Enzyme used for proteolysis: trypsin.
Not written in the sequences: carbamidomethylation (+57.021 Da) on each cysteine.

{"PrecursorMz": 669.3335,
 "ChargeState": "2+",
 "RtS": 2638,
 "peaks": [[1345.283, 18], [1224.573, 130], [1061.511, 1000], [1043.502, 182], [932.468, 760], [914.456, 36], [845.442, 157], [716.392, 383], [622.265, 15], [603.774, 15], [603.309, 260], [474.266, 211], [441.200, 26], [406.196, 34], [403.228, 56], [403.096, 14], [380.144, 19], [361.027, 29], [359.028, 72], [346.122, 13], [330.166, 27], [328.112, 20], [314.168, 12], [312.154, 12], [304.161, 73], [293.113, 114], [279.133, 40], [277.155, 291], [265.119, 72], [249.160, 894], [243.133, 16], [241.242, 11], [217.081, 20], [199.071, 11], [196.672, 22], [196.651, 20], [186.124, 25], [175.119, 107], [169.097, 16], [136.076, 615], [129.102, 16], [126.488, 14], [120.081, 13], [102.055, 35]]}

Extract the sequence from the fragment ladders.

The 2+ precursor ion, m/z 669.3335, has neutral mass 1336.652 Da.

Here is the y series, read from the C-terminus and starting from water plus a proton (19.018):
y1 175.119: +156.101 = R
y2 304.161: +129.042 = E
y3 403.228: +99.067 = V
y4 474.266: +71.038 = A
y5 603.309: +129.043 = E
y6 716.392: +113.083 = L/I
y7 845.442: +129.050 = E
y8 932.468: +87.026 = S
y9 1061.511: +129.043 = E
y10 1224.573: +163.062 = Y
Going from the last y ion to the whole peptide (MH+): 113.09 = L/I

b series, read from the N-terminus, starting from a proton (1.007):
b2 277.155: +276.148 = tentatively L/I + Y, order unknown
b3 406.196: +129.041 = E
b5 622.265: +216.069 = tentatively D + T, or E + S, order unknown

Match: LYESELEAVER, calculated mass 1336.651 Da. The ladders do not distinguish L from I.

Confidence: very high
Fragment assignments: 102.055 = E immonium, 136.076 = Y immonium, 175.119 = y1, 199.071 = internal ES-18, 217.081 = internal ES, 243.133 = internal EL, 249.160 = a2, 265.119 = internal YE-28, 277.155 = b2, 293.113 = internal YE, 304.161 = y2, 312.154 = internal SEL-18, 314.168 = internal LEA, 328.112 = internal ESE-18, 330.166 = internal SEL, 346.122 = internal ESE, 380.144 = internal YES, 403.228 = y3, 406.196 = b3, 474.266 = y4, 603.309 = y5, 622.265 = b5, 716.392 = y6, 845.442 = y7, 914.456 = y8-18, 932.468 = y8, 1043.502 = y9-18, 1061.511 = y9, 1224.573 = y10